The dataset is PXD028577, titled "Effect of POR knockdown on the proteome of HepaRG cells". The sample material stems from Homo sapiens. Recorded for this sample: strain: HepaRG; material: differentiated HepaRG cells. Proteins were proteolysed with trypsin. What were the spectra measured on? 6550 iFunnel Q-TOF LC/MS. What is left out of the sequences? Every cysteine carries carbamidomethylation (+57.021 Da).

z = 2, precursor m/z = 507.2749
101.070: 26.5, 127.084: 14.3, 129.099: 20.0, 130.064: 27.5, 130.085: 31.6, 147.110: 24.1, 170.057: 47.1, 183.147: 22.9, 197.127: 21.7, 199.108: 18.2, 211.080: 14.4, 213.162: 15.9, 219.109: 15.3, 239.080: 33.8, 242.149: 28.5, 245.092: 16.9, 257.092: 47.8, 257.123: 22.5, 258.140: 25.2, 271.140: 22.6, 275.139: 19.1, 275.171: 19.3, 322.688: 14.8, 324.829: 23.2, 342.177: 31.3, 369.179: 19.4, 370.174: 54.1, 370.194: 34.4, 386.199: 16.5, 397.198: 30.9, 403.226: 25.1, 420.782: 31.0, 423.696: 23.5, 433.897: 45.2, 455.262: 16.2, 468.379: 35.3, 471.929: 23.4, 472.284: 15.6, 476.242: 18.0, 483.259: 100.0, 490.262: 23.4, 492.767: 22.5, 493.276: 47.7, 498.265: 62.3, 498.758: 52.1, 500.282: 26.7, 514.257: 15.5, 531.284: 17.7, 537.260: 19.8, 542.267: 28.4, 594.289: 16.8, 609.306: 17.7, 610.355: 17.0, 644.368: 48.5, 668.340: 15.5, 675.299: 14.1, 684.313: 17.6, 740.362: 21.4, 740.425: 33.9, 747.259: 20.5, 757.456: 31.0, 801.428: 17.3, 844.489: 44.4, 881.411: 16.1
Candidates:
- AKADPQQQK | fairly high, 90%
Calculated monoisotopic mass: 1012.5302 Da
Precursor mass error: +5.0 ppm
Matched intensity: 28%
Backbone bonds with an ion: 5 of 8
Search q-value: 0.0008
Measured neutral mass: 1012.535 Da
Assigned peaks:
101.070: 26.5 [Q immonium], 127.084: 14.3 [?], 129.099: 20.0 [?], 130.064: 27.5 [?], 130.085: 31.6 [y1-NH3], 147.110: 24.1 [y1], 170.057: 47.1 [?], 183.147: 22.9 [?], 197.127: 21.7 [?], 199.108: 18.2 [?], 211.080: 14.4 [?], 213.162: 15.9 [?], 219.109: 15.3 [?], 239.080: 33.8 [?], 242.149: 28.5 [?], 245.092: 16.9 [?], 257.092: 47.8 [?], 257.123: 22.5 [?], 258.140: 25.2 [y2-NH3], 271.140: 22.6 [?], 275.139: 19.1 [?], 275.171: 19.3 [y2], 322.688: 14.8 [?], 324.829: 23.2 [?], 342.177: 31.3 [?], 369.179: 19.4 [b4-NH3], 370.174: 54.1 [?], 370.194: 34.4 [b7^2+], 386.199: 16.5 [b4], 397.198: 30.9 [?], 403.226: 25.1 [y3], 420.782: 31.0 [?], 423.696: 23.5 [?], 433.897: 45.2 [?], 455.262: 16.2 [?], 468.379: 35.3 [?], 471.929: 23.4 [?], 472.284: 15.6 [?], 476.242: 18.0 [?], 483.259: 100.0 [b5], 490.262: 23.4 [?], 492.767: 22.5 [?], 493.276: 47.7 [?], 498.265: 62.3 [precursor-H2O^2+], 498.758: 52.1 [precursor-NH3^2+], 500.282: 26.7 [?], 514.257: 15.5 [y4-NH3], 531.284: 17.7 [y4], 537.260: 19.8 [?], 542.267: 28.4 [?], 594.289: 16.8 [b6-NH3], 609.306: 17.7 [?], 610.355: 17.0 [?], 644.368: 48.5 [?], 668.340: 15.5 [?], 675.299: 14.1 [?], 684.313: 17.6 [?], 740.362: 21.4 [?], 740.425: 33.9 [?], 747.259: 20.5 [?], 757.456: 31.0 [?], 801.428: 17.3 [?], 844.489: 44.4 [?], 881.411: 16.1 [?]